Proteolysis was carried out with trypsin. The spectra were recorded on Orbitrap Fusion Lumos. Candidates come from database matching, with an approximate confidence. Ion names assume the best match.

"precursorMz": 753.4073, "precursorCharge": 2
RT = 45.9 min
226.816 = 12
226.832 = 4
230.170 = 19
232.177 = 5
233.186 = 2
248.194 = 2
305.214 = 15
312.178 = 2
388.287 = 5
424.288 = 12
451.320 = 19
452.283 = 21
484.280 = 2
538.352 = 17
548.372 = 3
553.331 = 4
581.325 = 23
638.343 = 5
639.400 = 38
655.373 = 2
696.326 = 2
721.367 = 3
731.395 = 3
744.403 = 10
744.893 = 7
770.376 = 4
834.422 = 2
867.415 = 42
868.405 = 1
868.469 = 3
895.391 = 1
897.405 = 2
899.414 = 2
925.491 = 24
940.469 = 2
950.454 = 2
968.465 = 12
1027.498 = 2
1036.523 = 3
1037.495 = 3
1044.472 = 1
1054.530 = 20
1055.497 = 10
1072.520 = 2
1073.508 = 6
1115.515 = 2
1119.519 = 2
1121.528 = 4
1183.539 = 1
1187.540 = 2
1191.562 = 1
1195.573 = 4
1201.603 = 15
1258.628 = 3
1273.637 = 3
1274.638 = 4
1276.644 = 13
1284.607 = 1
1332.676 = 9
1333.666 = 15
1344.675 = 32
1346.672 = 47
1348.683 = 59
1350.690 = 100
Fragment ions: y1 +K[TMTpro] 451.32; y2 +S 538.35; y3 +T 639.40; y5 +ND 868.47; y6 +G 925.49; y7 +E 1054.53; b1 +[TMTpro]-F 452.28; b2 +E 581.33; b3 +G 638.34; b5 +ND 867.42; b6 +T 968.47; b7 +S 1055.50; y7-18 1036.52; b6-18 950.45; b7-18 1037.50; a1 424.29; a2 553.33; a6 940.47; a7 1027.50; precursor-18^2 744.40; precursor-17^2 744.89; cleaved tag 305.21
Candidates, best first: {"[TMTpro]-FEGNDTSK[TMTpro]": "99%"}
Theoretical neutral mass: 1504.8019 Da
Explained intensity: 42%
Bonds covered: 6 of 7
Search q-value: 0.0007